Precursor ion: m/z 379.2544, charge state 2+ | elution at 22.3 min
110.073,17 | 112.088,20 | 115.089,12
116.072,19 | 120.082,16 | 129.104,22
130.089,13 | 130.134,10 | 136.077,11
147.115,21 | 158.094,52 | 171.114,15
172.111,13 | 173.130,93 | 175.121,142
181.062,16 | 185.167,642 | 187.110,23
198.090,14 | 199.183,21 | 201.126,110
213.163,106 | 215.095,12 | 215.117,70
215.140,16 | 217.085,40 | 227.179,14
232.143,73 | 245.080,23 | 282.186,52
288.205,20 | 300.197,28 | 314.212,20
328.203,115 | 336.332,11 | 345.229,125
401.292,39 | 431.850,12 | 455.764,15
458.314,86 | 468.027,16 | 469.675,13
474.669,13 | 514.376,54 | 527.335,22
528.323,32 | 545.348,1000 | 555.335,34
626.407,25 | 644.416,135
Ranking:
#1 LVSLIGR	secure, 99%
PTMs: none
Molecular formula: C34H64N10O9
Mass error: +11.2 ppm
Explained intensity: 86%
Backbone bonds with an ion: 6 of 6
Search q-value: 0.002
Precursor neutral mass: 756.494 Da
Residues the ladder does not order: none
Peak labels:
110.073,17 <unknown> | 112.088,20 <imm(R-17)> | 115.089,12 <unknown>
116.072,19 <unknown> | 120.082,16 <unknown> | 129.104,22 <unknown>
130.089,13 <unknown> | 130.134,10 <unknown> | 136.077,11 <unknown>
147.115,21 <unknown> | 158.094,52 <y1-17> | 171.114,15 <internal IG>
172.111,13 <unknown> | 173.130,93 <internal SL-28> | 175.121,142 <y1>
181.062,16 <unknown> | 185.167,642 <a2> | 187.110,23 <internal VS>
198.090,14 <unknown> | 199.183,21 <internal LI-28> | 201.126,110 <internal SL>
213.163,106 <b2> | 215.095,12 <unknown> | 215.117,70 <y2-17>
215.140,16 <unknown> | 217.085,40 <unknown> | 227.179,14 <internal LI>
232.143,73 <y2> | 245.080,23 <unknown> | 282.186,52 <b3-18>
288.205,20 <unknown> | 300.197,28 <b3> | 314.212,20 <internal SLI>
328.203,115 <y3-17> | 336.332,11 <unknown> | 345.229,125 <y3>
401.292,39 <unknown> | 431.850,12 <unknown> | 455.764,15 <unknown>
458.314,86 <y4> | 468.027,16 <unknown> | 469.675,13 <unknown>
474.669,13 <unknown> | 514.376,54 <unknown> | 527.335,22 <y5-18>
528.323,32 <y5-17> | 545.348,1000 <y5> | 555.335,34 <unknown>
626.407,25 <y6-18> | 644.416,135 <y6>

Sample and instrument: Digested with trypsin. Mass spectrometer: Orbitrap Fusion. Fragmentation method: HCD.